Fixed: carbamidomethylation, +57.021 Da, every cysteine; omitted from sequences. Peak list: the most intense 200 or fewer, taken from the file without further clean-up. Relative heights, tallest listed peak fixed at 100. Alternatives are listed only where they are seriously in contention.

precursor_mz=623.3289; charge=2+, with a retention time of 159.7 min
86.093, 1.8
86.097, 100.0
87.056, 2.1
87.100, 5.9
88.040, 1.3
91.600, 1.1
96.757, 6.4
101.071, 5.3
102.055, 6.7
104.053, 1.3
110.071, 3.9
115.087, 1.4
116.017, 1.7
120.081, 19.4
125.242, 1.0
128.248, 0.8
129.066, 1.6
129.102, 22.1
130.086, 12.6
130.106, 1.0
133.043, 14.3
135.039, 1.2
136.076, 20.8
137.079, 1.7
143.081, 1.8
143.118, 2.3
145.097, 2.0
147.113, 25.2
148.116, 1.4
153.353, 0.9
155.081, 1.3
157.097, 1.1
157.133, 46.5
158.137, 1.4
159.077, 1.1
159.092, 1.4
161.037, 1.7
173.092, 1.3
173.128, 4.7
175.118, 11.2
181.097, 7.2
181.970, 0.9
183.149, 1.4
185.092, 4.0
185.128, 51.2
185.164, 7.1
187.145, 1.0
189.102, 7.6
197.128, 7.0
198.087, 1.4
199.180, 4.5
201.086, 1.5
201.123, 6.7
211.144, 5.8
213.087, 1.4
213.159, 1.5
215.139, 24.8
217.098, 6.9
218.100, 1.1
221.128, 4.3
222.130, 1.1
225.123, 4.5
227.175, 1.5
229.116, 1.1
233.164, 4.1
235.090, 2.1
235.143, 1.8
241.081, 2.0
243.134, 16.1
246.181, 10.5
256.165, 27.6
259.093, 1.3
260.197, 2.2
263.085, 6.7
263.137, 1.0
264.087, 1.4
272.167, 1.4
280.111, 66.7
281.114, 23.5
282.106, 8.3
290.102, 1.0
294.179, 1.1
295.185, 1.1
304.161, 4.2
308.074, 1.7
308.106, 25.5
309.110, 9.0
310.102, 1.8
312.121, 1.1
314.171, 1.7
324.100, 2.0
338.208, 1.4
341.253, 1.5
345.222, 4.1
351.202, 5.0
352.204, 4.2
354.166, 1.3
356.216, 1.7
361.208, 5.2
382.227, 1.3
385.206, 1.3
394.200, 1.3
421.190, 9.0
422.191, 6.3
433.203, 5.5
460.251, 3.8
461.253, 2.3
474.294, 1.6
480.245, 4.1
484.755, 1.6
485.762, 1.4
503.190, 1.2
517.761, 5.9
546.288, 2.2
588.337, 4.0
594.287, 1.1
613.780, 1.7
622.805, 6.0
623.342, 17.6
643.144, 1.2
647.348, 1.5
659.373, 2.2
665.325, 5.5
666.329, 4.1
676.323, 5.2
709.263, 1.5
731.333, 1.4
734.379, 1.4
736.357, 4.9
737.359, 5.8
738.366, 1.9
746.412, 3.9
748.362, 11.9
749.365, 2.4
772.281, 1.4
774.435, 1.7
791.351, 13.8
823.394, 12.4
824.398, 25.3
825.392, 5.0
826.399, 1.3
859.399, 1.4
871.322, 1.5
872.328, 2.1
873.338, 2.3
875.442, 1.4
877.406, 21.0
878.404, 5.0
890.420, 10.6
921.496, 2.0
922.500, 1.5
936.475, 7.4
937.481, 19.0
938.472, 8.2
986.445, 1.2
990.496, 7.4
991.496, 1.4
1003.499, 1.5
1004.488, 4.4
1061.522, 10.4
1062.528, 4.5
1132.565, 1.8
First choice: LAALECNLDVK
Confidence in the match: firm, 99%
Theoretical neutral mass: 1244.6435 Da
Explained intensity: 39%
Bonds covered: 10 of 10
Observed mass: 1244.643 Da
Peak labels: 86.097 is imm. L/I, 185.128 is b2, 157.133 is a2, 256.165 is b3, 147.113 is y1, 129.102 is y1-H2O, 877.406 is y7, 133.043 is imm. C(cam), 130.086 is y1-NH3, 748.362 is y6, 246.181 is y2, 1061.522 is y9, 990.496 is y8, 102.055 is imm. E, 87.100 is imm. L/I+i, 361.208 is y3, 878.404 is y7+i, 1062.528 is y9+i, 588.337 is y5, 749.365 is y6+i, 87.056 is imm. N, 1132.565 is y10, 314.171 is internal ALE, 474.294 is y4, 148.116 is y1+i, 859.399 is y7-H2O, 731.333 is y6-NH3, 991.496 is y8+i, 158.137 is a2+i, 88.040 is imm. D, 385.206 is internal AALE, 503.190 is internal CNLD, 130.106 is y1-H2O+i
Likely also present: CFLSAANEGFK/2 at m/z 622.29, with 294.179 is y2, 308.106 is b2, 351.202 is y3, 421.190 is b3, 480.245 is y4, 594.287 is y5, 665.325 is y6, 736.357 is y7, 823.394 is y8, 936.475 is y9

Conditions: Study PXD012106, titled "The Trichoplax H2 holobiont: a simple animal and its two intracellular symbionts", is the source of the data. The sample was obtained from Trichoplax sp. H2. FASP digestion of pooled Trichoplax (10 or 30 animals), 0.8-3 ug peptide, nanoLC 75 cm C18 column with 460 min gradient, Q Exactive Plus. Sample conditions: material: whole animals. Proteolytic enzyme: trypsin. Fragmentation by HCD.